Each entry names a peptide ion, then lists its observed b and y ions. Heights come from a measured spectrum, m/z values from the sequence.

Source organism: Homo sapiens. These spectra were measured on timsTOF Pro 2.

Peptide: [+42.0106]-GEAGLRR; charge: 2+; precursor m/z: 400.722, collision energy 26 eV
229.082	100	b2
300.119	59	b3
357.140	91	b4
444.304	68	y3
501.326	88	y4
572.363	43	y5
626.326	23	b6
701.405	46	y6

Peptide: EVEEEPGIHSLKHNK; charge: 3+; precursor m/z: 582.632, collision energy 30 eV
398.215	20	y3
488.788	32	y8++
517.299	58	y9++
526.310	48	y4
565.825	100	y10++
630.346	24	y11++
726.426	28	y6
759.389	9	y13++
863.485	22	y7
1130.643	12	y10

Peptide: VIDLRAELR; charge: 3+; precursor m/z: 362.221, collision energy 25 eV
288.203	18	y2
322.696	37	y5++
379.238	100	y6++
417.246	39	y3
436.751	32	y7++
488.283	43	y4
493.293	35	y8++

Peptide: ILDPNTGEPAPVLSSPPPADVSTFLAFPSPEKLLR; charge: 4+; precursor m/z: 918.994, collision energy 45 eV
342.202	47	b3
439.255	27	b4
470.285	61	y8++
529.382	29	y4
553.298	13	b5
579.338	13	y10++
654.346	45	b6
709.414	77	y12++
755.477	14	y6
803.454	34	y14++
840.410	67	b8
842.509	43	y7
852.988	40	y15++
937.463	14	b9
939.562	100	y8
994.546	12	y18++
1008.500	27	b10
1043.073	84	y19++
1086.631	23	y9
1091.599	54	y20++
1135.115	28	y21++
1157.668	26	y10
1178.631	70	y22++
1204.621	62	b12
1270.752	29	y11
1404.737	22	b14
1605.900	27	y14